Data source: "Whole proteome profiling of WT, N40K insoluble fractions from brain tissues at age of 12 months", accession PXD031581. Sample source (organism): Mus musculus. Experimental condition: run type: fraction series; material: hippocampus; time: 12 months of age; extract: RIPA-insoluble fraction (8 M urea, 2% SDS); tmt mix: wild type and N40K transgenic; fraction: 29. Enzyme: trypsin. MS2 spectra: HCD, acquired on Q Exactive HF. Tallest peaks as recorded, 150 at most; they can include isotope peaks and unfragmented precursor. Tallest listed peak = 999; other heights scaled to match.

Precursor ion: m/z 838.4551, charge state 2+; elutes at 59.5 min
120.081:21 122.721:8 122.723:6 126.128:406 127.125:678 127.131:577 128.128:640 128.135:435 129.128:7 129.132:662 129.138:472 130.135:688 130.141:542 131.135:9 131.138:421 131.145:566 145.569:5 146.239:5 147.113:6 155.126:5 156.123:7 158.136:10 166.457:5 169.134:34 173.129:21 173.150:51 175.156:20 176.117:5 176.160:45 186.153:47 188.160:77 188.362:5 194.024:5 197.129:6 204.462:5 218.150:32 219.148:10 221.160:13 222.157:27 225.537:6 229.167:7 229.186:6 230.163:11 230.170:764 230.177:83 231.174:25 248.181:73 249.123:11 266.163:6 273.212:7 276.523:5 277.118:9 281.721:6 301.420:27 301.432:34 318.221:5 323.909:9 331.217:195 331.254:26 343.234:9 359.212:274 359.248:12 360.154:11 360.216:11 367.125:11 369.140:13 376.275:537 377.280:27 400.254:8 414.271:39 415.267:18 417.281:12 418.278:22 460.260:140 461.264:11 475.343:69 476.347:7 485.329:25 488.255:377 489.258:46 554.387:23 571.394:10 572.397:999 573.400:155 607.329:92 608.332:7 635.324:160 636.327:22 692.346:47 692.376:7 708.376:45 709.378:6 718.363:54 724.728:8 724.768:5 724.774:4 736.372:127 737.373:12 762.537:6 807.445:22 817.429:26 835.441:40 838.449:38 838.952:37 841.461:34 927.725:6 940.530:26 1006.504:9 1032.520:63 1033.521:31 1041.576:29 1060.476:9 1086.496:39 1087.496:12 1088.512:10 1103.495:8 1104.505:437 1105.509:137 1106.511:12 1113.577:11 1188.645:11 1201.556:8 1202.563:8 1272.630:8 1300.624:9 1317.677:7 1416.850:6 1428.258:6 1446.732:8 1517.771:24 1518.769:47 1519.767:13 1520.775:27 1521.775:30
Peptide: [TMT6plex]-EEFTVN[Ammonia-loss]GDPVK[TMT6plex]
ID confidence: 0.70
Explained peaks: 572.397 y_3; 230.170 cleaved tag; 130.135 reporter; 127.125 reporter; 129.132 reporter; 128.128 reporter; 127.131 reporter; 131.145 reporter; 130.141 reporter; 376.275 y_1; 129.138 reporter; 1104.505 b_8; 128.135 reporter; 131.138 reporter; 126.128 reporter; 488.255 b_2; 359.212 b_1; 331.217 a_1; 635.324 b_3; 573.400 y_3 M+1; 460.260 a_2; 1105.509 b_8 M+1; 736.372 b_4; 607.329 a_3; 475.343 y_2; 718.363 b_4-H2O; 489.258 b_2 M+1; 708.376 a_4; 835.441 b_5; 1086.496 b_8-H2O; 838.449 precursor++; 838.952 precursor++ M+1; 169.134 int(PV-CO); 841.461 y_6; 1041.576 y_8; 377.280 y_1 M+1; 817.429 b_5-H2O; 940.530 y_7; 231.174 cleaved tag M+1; 554.387 y_3-H2O; 636.327 b_3 M+1; 807.445 a_5; 120.081 immonium F; 369.140 int(VN[Ammonia-loss]GD); 1087.496 b_8-H2O M+1; 359.248 y_1-NH3; 1106.511 b_8 M+2; 737.373 b_4 M+1; 1188.645 y_9; 360.216 b_1 M+1; 461.264 a_2 M+1; 367.125 int(N[Ammonia-loss]GDP); 249.123 int(FT); 1300.624 b_10; 131.135 reporter; 277.118 int(EF); 1201.556 b_9; 1272.630 a_10; 1202.563 b_9 M+1; 608.332 a_3 M+1; 129.128 reporter; 476.347 y_2 M+1; 1317.677 y_10; 197.129 int(PV); 709.378 a_4 M+1